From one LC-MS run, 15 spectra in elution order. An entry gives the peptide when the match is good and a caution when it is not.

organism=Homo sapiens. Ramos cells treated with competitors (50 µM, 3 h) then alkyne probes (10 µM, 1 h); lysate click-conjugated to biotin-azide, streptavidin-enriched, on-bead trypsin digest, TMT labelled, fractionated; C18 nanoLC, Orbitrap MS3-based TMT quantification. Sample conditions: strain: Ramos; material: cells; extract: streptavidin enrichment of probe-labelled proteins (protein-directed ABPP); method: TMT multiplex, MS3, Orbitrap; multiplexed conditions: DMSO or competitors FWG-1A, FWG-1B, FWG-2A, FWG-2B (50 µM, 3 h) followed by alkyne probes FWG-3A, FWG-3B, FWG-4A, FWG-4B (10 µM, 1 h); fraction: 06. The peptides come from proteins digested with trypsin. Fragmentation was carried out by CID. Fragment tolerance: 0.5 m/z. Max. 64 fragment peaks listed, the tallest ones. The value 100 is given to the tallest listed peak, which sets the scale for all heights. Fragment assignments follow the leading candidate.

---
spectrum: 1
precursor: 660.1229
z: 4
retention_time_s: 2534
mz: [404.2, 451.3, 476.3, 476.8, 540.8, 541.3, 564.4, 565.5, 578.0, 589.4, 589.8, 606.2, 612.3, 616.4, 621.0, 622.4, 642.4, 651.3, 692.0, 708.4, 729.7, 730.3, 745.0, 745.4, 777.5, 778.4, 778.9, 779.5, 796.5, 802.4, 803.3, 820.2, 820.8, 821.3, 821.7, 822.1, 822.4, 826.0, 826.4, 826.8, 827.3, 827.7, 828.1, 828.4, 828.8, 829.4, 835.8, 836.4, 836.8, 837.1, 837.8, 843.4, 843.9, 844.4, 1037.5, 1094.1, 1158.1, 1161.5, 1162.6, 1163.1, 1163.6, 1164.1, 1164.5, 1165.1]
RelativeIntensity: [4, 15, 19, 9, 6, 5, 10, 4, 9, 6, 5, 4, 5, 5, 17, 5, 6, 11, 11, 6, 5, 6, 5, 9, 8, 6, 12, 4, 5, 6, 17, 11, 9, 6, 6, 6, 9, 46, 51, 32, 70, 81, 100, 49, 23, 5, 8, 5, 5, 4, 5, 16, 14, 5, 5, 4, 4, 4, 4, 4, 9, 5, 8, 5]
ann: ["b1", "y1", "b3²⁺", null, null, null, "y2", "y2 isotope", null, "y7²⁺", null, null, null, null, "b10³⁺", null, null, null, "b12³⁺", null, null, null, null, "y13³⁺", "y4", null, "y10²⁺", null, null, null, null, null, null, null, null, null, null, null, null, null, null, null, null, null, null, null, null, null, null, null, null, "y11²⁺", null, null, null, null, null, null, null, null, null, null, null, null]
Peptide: [+304.2071]-VK[+304.2071]DEYSERDENVLK[+304.2071] picked at isotope +1
Posterior probability: 90%
Modified residues: a TMTpro tag on the N-terminus, a TMTpro tag on K2 and a TMTpro tag on K14
Theoretical neutral mass: 2635.4639 Da
Explained intensity: 15%
Residues whose order the peaks leave open: K2-D3, Y5-E7, R8-E10, N11-V12

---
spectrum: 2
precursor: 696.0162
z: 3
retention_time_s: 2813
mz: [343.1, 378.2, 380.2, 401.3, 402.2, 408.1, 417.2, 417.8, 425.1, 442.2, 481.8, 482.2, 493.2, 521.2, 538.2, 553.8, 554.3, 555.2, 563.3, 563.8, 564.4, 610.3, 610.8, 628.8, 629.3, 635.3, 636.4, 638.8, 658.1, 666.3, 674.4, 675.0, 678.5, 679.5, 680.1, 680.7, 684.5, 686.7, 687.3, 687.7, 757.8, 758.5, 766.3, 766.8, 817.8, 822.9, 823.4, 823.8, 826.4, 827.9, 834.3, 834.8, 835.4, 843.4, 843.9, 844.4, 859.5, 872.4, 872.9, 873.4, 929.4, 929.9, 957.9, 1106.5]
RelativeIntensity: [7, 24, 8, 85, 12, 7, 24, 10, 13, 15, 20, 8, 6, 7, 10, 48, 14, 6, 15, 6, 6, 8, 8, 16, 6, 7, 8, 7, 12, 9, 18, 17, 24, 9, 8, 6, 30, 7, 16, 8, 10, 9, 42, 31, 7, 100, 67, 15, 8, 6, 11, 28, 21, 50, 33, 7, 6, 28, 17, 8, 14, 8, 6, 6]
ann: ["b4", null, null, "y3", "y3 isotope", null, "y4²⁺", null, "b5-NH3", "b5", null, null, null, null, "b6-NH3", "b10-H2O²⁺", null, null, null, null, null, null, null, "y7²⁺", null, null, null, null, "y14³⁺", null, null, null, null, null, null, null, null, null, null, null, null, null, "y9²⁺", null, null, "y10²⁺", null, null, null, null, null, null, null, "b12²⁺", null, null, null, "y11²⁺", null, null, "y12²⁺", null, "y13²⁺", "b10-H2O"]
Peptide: NGGNVLQM[+15.9949]MYEK[+304.2071]PER
Posterior probability: 80%
Also possible: NGGNVLQMM[+15.9949]YEK[+304.2071]PER, probability 20%
Positional isomers that this scan does not fully resolve.

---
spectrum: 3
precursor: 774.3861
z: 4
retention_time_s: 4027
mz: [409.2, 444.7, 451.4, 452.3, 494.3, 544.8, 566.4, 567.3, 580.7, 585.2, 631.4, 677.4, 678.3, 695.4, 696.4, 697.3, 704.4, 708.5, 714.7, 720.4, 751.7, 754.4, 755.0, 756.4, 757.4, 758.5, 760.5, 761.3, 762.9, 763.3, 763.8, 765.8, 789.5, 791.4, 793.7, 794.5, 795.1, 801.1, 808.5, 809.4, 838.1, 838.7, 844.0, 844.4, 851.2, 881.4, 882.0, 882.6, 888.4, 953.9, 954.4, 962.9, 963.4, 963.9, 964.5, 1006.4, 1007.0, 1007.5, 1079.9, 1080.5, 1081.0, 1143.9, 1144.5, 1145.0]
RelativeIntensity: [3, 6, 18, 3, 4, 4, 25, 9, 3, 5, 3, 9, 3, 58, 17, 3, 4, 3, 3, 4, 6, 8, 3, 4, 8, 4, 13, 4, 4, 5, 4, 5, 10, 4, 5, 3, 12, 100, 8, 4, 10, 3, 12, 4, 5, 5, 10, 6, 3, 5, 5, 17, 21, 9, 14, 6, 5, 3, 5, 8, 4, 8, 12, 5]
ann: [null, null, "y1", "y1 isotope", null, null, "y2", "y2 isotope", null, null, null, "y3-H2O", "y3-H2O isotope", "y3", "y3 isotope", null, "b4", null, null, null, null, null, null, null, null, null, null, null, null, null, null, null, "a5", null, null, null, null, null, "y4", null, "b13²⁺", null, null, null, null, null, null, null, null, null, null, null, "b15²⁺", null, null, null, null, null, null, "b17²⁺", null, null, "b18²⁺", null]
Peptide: [+304.2071]-N[+0.9840]NVAIAVTYNHDGSYSM[+15.9949]QIEDK[+304.2071]
Posterior probability: 55%
Also possible: [+304.2071]-NN[+0.9840]VAIAVTYNHDGSYSM[+15.9949]QIEDK[+304.2071], probability 40%
Positional isomers that this scan does not fully resolve.

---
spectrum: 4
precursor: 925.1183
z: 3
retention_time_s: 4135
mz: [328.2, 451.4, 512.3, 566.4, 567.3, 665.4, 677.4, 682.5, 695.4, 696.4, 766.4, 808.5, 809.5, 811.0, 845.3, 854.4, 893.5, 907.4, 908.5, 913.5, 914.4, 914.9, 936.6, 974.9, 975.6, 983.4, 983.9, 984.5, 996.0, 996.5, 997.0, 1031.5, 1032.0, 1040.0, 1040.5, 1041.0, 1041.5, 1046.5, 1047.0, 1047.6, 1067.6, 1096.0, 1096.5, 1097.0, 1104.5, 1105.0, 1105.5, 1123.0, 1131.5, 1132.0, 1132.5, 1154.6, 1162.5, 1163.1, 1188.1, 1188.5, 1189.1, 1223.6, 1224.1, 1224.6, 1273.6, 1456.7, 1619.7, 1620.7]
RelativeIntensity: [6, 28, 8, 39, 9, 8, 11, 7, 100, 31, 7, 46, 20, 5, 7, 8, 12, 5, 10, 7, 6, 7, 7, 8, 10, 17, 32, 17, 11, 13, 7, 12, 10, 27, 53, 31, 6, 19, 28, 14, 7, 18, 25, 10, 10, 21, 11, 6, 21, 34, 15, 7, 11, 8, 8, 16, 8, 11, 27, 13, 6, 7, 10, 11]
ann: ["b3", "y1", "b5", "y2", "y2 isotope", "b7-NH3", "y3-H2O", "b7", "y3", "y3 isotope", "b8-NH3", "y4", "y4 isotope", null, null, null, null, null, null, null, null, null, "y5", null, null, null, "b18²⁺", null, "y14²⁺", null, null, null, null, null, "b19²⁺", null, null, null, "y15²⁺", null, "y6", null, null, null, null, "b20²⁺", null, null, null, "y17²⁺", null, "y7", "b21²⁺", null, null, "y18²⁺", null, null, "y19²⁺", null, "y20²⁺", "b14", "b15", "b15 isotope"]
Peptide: NNVAIAVTYNHDGSYSMQIEDK[+304.2071]
Posterior probability: 99%
Modified residues: a TMTpro tag on K22
Theoretical neutral mass: 2772.3349 Da
Mass error: -0.7 ppm
Explained intensity: 59%
Residues whose order the peaks leave open: A6-V7, Y9-S14

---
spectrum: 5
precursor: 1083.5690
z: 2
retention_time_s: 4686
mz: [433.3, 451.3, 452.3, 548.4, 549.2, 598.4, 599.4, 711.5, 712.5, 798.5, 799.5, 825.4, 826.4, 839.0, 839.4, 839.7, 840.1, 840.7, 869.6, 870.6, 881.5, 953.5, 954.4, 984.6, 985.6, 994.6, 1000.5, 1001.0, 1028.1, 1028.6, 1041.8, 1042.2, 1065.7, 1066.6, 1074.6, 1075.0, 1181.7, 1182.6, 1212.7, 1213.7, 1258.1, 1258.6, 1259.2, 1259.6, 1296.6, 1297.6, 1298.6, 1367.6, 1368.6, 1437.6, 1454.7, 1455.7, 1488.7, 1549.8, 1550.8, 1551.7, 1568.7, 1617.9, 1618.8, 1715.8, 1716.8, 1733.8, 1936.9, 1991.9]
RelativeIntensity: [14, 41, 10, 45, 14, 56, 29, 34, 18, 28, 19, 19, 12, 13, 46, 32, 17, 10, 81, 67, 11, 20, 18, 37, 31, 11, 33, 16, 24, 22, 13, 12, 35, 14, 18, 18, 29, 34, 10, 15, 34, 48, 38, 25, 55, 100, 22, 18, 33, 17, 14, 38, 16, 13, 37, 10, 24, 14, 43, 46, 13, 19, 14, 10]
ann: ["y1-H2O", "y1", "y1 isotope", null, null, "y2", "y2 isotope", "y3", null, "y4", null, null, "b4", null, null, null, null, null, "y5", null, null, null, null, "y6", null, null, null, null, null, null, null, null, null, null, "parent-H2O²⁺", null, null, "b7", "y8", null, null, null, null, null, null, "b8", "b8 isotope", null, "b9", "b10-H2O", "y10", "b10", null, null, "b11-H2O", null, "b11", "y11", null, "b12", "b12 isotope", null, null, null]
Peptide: [+304.2071]-Q[+0.9840]DYNQEVDASIFK[+304.2071]
Posterior probability: 55%
Also possible: [+304.2071]-QDYN[+0.9840]QEVDASIFK[+304.2071], probability 20%; [+304.2071]-QDYNQEVDASIFK[+304.2071] picked at isotope +1, probability 5%; [+304.2071]-QDYNQ[+0.9840]EVDASIFK[+304.2071], probability 5%
The extra dalton could be deamidation or an isotope peak.

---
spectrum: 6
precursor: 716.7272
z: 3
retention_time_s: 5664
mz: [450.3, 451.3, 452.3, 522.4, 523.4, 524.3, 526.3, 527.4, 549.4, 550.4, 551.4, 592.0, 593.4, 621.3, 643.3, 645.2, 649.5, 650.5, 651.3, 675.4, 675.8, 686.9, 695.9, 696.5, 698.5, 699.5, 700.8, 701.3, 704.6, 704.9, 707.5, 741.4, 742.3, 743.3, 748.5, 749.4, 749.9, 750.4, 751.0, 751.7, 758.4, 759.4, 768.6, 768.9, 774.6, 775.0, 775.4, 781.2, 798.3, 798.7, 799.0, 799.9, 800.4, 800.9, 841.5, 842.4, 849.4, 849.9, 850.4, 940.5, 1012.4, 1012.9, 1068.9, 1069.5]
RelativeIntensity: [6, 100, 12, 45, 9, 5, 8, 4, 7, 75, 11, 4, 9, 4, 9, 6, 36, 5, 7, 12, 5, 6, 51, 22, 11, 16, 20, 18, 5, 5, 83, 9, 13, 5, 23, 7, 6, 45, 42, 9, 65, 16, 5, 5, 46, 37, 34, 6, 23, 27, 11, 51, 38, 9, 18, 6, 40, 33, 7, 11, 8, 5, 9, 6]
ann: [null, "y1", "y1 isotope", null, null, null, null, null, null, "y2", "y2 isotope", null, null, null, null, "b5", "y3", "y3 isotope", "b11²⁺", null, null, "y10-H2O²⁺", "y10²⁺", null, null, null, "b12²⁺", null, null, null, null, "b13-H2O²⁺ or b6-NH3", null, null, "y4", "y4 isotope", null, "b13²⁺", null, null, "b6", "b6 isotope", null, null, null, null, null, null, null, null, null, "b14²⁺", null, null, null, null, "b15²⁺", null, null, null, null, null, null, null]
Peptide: NELC[+57.0215]QLPPEGYVVVVK[+304.2071]
Posterior probability: 90%
Modified residues: carbamidomethylation on C4 and a TMTpro tag on K16
Theoretical neutral mass: 2147.1621 Da
Mass error: -1.1 ppm
Explained intensity: 45%
Residues whose order the peaks leave open: N1-Q5, P7-Y11

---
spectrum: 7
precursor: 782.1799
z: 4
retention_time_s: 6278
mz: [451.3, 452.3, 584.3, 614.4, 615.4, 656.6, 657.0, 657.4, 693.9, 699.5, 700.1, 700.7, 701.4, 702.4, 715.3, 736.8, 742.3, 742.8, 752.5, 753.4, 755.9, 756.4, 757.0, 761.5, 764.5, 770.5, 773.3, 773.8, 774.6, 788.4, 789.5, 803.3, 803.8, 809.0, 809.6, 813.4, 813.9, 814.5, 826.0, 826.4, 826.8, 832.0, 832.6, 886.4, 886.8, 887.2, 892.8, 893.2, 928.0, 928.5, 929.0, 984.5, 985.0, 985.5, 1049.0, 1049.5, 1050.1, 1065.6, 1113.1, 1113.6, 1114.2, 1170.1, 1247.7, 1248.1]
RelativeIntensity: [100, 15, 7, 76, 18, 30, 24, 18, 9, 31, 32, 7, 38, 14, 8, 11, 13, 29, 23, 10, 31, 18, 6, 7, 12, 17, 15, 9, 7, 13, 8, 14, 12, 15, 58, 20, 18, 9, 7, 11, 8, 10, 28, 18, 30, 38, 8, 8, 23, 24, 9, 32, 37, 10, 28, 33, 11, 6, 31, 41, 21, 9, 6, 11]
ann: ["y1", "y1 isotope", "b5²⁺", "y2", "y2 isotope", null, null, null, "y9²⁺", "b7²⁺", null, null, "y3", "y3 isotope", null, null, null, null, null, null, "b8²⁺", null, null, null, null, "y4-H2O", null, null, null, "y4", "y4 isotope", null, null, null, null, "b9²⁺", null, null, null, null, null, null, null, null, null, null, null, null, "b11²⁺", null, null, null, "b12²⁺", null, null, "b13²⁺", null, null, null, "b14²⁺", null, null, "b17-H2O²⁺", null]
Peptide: [+304.2071]-SK[+304.2071]ELTTEIDNN[+0.9840]IEQISSYK[+304.2071]
Posterior probability: 70%
Also possible: [+304.2071]-SK[+304.2071]ELTTEIDN[+0.9840]NIEQISSYK[+304.2071], probability 25%
Positional isomers that this scan does not fully resolve.

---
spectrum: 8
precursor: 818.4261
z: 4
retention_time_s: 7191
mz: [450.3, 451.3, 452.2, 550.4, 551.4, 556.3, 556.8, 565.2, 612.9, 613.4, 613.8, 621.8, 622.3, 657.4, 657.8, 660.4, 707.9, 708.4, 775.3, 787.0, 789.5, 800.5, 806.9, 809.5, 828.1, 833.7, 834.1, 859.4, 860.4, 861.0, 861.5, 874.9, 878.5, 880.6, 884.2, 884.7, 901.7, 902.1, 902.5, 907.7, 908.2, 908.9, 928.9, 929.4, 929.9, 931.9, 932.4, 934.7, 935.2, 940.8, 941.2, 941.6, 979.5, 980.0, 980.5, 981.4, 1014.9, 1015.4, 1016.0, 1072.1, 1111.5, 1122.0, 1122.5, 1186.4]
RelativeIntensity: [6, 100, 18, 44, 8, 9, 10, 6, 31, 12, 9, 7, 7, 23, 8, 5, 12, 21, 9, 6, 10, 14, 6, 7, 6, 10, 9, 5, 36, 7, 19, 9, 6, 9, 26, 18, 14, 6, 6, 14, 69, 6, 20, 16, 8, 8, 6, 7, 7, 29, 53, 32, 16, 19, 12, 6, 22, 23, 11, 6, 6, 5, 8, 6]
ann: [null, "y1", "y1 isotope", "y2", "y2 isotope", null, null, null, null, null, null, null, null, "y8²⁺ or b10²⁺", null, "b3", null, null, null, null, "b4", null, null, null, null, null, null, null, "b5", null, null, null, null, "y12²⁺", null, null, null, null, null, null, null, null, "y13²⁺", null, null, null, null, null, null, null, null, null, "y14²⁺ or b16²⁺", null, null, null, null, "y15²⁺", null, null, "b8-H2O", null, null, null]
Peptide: [+304.2071]-IIEEAPATIATPAVFEHM[+15.9949]EQC[+47.9847]AVK[+304.2071]
Posterior probability: 65%

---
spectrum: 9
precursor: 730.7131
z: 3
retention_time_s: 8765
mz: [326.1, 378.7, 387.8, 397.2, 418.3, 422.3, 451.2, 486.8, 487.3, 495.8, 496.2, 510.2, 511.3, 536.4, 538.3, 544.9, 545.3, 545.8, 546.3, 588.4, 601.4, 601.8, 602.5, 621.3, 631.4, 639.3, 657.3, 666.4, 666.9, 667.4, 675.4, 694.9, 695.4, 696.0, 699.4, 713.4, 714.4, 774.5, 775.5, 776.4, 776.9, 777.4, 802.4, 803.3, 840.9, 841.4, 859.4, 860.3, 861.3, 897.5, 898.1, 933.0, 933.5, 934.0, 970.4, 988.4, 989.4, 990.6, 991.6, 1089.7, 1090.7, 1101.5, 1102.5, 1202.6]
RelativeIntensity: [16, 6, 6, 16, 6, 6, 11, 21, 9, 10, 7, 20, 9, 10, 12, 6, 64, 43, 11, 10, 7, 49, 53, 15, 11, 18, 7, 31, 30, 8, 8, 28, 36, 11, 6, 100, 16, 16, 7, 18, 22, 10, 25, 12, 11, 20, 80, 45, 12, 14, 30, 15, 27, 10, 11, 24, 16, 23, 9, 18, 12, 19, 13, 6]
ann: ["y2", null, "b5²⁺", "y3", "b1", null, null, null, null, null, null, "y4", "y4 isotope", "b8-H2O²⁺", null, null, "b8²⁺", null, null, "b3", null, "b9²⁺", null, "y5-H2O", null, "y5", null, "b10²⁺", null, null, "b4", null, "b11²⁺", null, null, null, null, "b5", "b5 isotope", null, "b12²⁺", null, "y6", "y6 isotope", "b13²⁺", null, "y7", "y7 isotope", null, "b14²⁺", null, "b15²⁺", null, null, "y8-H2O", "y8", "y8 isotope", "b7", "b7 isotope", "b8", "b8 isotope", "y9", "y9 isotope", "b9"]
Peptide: [+304.2071]-IGLSVSEVIEGYEIAC[+47.9847]R
Posterior probability: 90%
Modified residues: a TMTpro tag on the N-terminus and trioxidation on C16
Theoretical neutral mass: 2189.1210 Da
Mass error: -1.6 ppm
Explained intensity: 57%
Residues whose order the peaks leave open: G2-L3, S6-E7, C16-R17

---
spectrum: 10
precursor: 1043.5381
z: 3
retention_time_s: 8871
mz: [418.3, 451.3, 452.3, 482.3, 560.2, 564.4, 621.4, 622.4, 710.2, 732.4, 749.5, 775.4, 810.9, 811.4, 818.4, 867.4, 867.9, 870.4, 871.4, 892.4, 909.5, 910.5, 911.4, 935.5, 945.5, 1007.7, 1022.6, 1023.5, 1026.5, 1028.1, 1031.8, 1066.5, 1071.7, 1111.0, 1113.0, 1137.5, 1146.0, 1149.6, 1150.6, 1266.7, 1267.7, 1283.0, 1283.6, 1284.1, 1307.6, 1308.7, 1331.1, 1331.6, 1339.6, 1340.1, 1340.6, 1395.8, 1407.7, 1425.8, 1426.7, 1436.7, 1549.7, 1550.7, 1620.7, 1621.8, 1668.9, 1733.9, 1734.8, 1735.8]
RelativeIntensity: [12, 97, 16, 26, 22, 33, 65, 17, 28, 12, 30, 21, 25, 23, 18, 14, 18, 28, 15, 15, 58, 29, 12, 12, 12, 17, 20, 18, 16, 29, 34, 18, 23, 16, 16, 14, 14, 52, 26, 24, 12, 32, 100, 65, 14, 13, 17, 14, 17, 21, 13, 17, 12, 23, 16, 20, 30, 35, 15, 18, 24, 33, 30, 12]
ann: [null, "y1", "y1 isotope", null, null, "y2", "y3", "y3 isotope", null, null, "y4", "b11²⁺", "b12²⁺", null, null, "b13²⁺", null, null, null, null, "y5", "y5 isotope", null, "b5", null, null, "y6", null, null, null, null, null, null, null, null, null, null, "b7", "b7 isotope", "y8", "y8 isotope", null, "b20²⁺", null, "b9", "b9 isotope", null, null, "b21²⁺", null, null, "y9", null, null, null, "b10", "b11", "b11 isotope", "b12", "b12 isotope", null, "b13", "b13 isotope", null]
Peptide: [+304.2071]-WNTDNTLGTEIAIEDQ[+0.9840]IC[+57.0215]QGLK[+304.2071]
Posterior probability: 90%
Modified residues: a TMTpro tag on the N-terminus, deamidation on Q16, carbamidomethylation on C18 and a TMTpro tag on K22
Theoretical neutral mass: 3127.5993 Da
Mass error: -2.2 ppm
Explained intensity: 56%
Residues whose order the peaks leave open: W1-N5, T6-L7, G8-T9, D15-Q16

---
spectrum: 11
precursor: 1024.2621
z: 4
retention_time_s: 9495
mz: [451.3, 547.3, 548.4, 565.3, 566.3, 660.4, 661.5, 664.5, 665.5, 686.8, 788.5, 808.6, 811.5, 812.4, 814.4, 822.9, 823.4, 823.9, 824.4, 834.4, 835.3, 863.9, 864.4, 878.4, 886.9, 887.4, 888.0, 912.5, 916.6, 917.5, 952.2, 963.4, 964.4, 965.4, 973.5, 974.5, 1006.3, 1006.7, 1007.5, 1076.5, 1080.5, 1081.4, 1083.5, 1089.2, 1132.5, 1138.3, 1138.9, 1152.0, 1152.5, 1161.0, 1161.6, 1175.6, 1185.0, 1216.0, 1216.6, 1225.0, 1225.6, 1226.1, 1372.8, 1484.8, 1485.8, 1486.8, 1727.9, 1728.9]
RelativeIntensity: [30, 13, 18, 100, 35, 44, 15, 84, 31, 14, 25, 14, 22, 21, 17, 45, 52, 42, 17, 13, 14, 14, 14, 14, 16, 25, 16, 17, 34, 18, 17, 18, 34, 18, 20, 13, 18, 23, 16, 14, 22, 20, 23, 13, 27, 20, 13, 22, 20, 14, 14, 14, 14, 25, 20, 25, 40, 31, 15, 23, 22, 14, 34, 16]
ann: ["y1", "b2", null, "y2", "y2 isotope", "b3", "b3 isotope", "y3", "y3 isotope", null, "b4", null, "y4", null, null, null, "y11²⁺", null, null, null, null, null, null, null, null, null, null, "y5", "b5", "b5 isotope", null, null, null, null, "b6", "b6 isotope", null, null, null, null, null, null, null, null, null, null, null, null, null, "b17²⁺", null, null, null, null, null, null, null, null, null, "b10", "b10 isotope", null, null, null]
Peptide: [+304.2071]-EIIQQGPDWLELSEM[+15.9949]TEQPDYDLETFVNK[+304.2071] picked at isotope +2
Posterior probability: 65%
Also possible: [+304.2071]-EIIQQ[+0.9840]GPDWLELSEM[+15.9949]TEQPDYDLETFVNK[+304.2071] picked at isotope +1, probability 15%
The extra dalton could be deamidation or an isotope peak.

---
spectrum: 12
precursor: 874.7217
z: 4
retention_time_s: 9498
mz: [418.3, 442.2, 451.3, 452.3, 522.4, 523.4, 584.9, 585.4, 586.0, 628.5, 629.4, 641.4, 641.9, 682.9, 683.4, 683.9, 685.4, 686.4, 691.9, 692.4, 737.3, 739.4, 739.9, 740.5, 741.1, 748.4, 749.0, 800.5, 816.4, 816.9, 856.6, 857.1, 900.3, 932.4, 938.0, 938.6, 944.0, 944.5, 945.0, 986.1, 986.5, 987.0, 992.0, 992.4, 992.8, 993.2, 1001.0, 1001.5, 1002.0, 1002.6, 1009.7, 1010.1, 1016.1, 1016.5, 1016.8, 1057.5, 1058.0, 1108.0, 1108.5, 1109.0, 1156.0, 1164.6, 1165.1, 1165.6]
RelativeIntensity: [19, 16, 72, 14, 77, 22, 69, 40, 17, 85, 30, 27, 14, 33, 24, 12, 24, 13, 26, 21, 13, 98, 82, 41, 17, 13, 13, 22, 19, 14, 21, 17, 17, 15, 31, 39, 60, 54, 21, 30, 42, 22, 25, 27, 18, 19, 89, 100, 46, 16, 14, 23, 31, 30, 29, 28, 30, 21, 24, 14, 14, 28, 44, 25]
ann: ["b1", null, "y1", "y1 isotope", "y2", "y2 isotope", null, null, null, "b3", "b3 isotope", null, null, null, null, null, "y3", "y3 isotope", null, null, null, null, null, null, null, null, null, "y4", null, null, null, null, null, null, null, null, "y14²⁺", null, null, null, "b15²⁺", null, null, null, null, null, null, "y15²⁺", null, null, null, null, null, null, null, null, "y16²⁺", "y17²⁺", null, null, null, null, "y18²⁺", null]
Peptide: [+304.2071]-LPIPESQVITINPELPVEEAAEDYAK[+304.2071] with a sodium ion in place of a proton (+21.982 Da); the site is not settled
Posterior probability: 40%

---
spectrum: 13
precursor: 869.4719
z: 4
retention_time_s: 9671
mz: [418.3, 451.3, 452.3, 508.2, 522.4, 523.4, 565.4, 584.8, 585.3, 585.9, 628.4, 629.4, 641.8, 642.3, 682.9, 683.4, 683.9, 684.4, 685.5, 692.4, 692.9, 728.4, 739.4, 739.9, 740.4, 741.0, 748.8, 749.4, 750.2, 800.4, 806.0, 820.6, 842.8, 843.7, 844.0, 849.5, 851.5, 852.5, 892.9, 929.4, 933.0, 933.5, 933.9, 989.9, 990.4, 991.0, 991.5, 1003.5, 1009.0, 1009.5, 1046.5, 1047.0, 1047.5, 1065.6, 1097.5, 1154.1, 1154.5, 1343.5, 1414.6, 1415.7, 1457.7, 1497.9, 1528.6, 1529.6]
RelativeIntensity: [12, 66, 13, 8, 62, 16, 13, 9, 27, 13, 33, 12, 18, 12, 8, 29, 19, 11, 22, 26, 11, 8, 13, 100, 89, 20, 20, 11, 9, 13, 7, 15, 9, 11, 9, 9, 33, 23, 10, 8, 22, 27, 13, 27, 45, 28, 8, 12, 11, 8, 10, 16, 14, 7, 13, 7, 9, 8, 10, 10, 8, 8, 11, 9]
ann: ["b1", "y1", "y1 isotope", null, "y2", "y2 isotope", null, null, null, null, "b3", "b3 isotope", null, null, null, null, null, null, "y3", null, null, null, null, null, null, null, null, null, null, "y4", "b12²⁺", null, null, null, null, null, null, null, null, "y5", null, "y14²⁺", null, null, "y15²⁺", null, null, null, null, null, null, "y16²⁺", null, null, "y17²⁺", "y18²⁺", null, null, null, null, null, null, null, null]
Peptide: [+304.2071]-LPIPESQ[+0.9840]VITINPELPVEEAAEDYAK[+304.2071]
Posterior probability: 70%
Also possible: [+304.2071]-LPIPESQVITIN[+0.9840]PELPVEEAAEDYAK[+304.2071], probability 10%
Positional isomers that this scan does not fully resolve.

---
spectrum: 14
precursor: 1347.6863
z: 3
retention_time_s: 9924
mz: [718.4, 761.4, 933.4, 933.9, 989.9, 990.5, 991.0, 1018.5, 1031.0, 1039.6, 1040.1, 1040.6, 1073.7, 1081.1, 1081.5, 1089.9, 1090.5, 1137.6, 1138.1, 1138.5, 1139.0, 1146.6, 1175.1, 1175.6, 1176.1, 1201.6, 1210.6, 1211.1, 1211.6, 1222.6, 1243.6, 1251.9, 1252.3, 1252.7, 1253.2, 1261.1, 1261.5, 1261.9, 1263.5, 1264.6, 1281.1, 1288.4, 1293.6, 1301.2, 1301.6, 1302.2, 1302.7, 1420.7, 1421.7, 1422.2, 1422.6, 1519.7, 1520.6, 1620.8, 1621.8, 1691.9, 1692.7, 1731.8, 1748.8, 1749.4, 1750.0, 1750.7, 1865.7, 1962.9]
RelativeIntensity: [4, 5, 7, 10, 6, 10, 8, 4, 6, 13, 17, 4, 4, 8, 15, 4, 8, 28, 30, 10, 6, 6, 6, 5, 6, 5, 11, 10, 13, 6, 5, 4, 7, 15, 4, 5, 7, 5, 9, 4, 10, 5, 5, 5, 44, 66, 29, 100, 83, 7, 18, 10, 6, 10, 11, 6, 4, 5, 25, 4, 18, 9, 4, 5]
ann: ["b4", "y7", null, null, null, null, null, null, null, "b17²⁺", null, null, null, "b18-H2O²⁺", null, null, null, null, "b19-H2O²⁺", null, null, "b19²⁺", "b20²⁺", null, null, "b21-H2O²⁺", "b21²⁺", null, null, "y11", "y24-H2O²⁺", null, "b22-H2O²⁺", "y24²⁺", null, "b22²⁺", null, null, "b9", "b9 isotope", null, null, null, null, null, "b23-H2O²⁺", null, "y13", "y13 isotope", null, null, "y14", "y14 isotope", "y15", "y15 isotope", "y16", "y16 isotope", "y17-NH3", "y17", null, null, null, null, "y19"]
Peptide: [+304.2071]-SVQVTESDLGSESELLVTIGATVPTGFEQTAADEVR picked at isotope +1
Posterior probability: 90%
Modified residues: a TMTpro tag on the N-terminus
Theoretical neutral mass: 4039.0446 Da
Explained intensity: 57%
Residues whose order the peaks leave open: S1-V4, T5-L9, G10-E12, S13-V17, T18-I19, P24-T25, G26-Q29, T30-R36

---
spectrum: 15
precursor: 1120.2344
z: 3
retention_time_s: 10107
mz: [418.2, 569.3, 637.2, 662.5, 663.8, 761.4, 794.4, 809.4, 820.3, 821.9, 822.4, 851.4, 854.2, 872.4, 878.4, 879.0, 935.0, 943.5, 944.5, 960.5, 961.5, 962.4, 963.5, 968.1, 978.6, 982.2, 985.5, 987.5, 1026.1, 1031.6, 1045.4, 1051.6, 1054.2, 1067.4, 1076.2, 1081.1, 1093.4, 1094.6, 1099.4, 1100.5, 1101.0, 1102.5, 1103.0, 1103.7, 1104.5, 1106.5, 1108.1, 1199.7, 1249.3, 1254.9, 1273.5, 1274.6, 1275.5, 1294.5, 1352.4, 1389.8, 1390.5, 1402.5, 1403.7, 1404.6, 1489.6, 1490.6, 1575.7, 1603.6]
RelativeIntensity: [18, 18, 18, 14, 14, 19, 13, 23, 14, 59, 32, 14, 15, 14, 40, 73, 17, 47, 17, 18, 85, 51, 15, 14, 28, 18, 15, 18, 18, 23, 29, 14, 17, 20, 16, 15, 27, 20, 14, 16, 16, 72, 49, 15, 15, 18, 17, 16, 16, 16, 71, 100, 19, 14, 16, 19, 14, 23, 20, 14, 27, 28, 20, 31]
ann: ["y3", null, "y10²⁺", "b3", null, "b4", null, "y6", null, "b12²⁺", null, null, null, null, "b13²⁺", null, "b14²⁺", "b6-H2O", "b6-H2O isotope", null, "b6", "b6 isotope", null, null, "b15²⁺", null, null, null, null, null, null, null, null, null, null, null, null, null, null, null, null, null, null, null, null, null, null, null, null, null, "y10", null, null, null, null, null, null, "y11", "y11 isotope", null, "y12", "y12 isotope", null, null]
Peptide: [+304.2071]-VEEVSLPEQVDIIISEPM[+15.9949]GYMLFNER picked at isotope +1
Posterior probability: 65%
Also possible: [+304.2071]-VEEVSLPEQVDIIISEPMGYM[+15.9949]LFNER picked at isotope +1, probability 25%
Positional isomers that this scan does not fully resolve.